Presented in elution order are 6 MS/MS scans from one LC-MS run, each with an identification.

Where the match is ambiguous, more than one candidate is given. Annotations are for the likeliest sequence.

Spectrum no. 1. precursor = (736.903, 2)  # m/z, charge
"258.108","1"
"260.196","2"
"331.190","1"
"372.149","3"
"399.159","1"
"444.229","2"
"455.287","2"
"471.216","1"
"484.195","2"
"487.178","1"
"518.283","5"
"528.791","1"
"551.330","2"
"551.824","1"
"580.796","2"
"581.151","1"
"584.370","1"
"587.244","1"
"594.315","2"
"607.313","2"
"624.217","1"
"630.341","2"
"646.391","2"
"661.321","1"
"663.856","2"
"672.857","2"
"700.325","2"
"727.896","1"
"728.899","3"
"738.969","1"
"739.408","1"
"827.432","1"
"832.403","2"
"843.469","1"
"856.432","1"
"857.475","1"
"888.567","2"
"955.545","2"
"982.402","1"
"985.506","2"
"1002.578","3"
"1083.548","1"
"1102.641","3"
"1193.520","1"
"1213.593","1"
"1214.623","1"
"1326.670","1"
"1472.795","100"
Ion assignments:
mz,ion
260.196,y2 +LK
518.283,y4 +EE
1002.578,y8
551.330,y9^2 +V
372.149,b4
471.216,b5 +V
827.432,b8 +DKL
1213.593,b11 +KEE
607.313,b11^2
1326.670,b12 +L
663.856,b12^2
727.896,prec-H2O^2
1472.795,prec
Proposed sequence: GGQEVDKLKEELK
Conf.: high, 90%
Other candidates: n/a
Mods: none; Molecular formula: C63H109N17O23; Order not fixed by the main ion series: G1-E4, D6-L8

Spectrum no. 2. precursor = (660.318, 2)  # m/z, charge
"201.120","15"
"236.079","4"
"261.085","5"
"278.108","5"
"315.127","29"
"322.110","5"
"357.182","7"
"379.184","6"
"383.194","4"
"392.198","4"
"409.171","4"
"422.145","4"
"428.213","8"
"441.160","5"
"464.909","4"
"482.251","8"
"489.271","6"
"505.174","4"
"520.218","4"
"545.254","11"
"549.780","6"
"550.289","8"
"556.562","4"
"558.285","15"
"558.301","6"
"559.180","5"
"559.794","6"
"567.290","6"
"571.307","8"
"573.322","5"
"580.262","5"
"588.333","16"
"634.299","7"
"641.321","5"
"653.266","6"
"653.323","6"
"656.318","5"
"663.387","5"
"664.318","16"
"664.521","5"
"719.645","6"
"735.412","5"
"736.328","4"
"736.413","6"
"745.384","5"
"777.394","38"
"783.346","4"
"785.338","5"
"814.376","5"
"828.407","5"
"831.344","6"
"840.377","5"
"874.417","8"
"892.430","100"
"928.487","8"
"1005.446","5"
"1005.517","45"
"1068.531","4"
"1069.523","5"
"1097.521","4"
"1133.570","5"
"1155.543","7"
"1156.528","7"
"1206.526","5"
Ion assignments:
mz,ion
664.318,y6
777.394,y7 +I
892.430,y8 +D
1005.517,y9 +L
1133.570,y10 +Q
567.290,y10^2
315.127,b3 +DAQ
428.213,b4 +L
656.318,b6 +DI
874.417,y8-H2O
558.285,y10-H2O^2
840.377,b8-H2O
Proposed sequence: DAQLDIDSDLSK
Conf.: high, 90%
Other candidates: n/a
Mods: none; Molecular formula: C54H90N14O24; Order not fixed by the main ion series: D1-A2, D7-K12

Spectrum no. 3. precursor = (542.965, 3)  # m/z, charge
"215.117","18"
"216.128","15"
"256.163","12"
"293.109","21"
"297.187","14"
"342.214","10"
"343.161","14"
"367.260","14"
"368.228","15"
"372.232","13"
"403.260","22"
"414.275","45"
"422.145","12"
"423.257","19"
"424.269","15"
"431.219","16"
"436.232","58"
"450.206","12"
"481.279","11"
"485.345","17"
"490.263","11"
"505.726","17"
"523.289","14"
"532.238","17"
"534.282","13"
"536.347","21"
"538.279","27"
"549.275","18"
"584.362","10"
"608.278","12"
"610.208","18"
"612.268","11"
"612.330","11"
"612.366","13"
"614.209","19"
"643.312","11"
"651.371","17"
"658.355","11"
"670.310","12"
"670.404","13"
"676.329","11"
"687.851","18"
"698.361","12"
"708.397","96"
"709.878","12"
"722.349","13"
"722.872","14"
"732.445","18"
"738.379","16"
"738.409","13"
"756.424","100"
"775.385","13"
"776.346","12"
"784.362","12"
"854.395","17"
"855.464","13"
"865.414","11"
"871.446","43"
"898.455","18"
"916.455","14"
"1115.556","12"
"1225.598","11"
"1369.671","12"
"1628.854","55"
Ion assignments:
mz,ion
423.257,y3 +YIK
536.347,y4 +L
651.371,y5 +D
708.397,y6 +G
871.446,y7 +Y
436.232,y7^2
414.275,b4
756.424,b8
297.187,b3-H2O
738.409,b8-H2O
343.161,internal VGGE
Proposed sequence: SKVVVGGEYGDLYIK
Conf.: high, 90%
Other candidates: n/a
Mods: none; Molecular formula: C75H119N17O23; Order not fixed by the main ion series: S1-V4, V5-E8, Y13-K15

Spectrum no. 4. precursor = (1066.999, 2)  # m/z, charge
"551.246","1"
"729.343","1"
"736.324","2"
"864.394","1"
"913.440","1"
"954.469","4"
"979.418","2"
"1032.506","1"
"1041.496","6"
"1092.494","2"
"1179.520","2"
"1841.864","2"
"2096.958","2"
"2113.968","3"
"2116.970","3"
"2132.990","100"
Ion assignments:
mz,ion
729.343,y5
954.469,y7 +PQ
1041.496,y8 +S
1841.864,y16
551.246,b6
736.324,b8 +GQ
864.394,b9 +Q
979.418,b10 +D
1092.494,b11 +I
1179.520,b12 +S
2132.990,prec
Proposed sequence: AGYGTTGQQDISPQYDYLR
Conf.: high, 90%
Other candidates: n/a
Mods: none; Molecular formula: C93H137N25O33; Order not fixed by the main ion series: A1-Y3, G4-T6, G7-Q8, P13-Q14, Y15-R19

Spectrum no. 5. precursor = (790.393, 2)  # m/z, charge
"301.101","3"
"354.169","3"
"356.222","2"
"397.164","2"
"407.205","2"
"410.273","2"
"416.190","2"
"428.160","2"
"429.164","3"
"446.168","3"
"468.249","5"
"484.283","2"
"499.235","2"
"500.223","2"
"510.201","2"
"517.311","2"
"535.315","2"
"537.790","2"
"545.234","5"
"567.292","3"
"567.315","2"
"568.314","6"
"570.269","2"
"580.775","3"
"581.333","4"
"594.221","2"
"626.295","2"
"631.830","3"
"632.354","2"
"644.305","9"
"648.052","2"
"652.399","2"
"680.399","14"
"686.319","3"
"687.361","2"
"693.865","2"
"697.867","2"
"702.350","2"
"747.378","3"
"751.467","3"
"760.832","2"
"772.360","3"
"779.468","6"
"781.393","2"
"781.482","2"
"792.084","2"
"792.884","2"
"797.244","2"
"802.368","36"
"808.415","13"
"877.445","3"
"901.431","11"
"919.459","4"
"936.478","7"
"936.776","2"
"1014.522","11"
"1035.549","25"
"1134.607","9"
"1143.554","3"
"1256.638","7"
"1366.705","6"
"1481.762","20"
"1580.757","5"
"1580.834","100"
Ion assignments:
mz,ion
535.315,y5
808.415,y8 +GTD
936.478,y9 +Q
1035.549,y10 +V
1134.607,y11 +V
631.830,y12^2 +Q
446.168,b4
545.234,b5 +V
644.305,b6 +V
772.360,b7 +Q
919.459,y9-NH3
428.160,b4-H2O
626.295,b6-H2O
781.393,prec-H2O^2
Proposed sequence: EGMQVVQGTDAGFIK
Conf.: high, 90%
Other candidates: n/a
Mods: none; Molecular formula: C68H110N18O23S; Order not fixed by the main ion series: E1-M3, G8-D10, A11-K15
Probable second peptide in the scan: VPQLEIVPNSAEER (2+), giving y7 802.368, y8 901.431, y10 1143.554, y11 1256.638

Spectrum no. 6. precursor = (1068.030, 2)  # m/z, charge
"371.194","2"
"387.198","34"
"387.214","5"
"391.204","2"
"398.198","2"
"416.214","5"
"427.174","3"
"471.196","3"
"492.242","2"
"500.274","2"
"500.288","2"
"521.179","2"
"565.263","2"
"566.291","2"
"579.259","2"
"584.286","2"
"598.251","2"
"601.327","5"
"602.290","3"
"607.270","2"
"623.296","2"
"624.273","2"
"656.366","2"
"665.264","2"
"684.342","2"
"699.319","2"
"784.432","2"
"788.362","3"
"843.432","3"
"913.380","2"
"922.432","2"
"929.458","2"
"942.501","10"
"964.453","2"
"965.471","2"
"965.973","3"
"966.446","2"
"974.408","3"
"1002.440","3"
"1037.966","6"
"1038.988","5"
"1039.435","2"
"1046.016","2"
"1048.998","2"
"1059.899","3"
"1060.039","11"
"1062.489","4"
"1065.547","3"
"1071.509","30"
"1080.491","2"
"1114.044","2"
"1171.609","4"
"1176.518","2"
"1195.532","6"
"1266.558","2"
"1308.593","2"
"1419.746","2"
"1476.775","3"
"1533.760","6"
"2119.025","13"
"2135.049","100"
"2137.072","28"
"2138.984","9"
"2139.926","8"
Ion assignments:
mz,ion
387.198,y3 +PDR
500.288,y4 +I
601.327,y5 +T
843.432,y7 +NQ
942.501,y8 +V
1419.746,y12
1533.760,y14 +GG
416.214,b4
602.290,b5 +W
966.446,b9
1080.491,b10 +N
965.471,y17-NH3^2
398.198,b4-H2O
584.286,b5-H2O
699.319,b7-NH3
1176.518,b11-NH3
2135.049,prec
965.973,y17-NH3^2 isotope
Proposed sequence: STLNWGGSYNIVNQTIPDR
Conf.: very high, 99%
Other candidates: n/a
Mods: none; Molecular formula: C93H143N27O31; Order not fixed by the main ion series: S1-N4, S8-Y9, N13-Q14, P17-R19

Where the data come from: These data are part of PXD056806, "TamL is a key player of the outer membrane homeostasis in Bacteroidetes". The sample was prepared from Flavobacterium johnsoniae. The sample: medium: CYE medium. The digesting enzyme was trypsin. Instrument for these spectra: timsTOF Pro.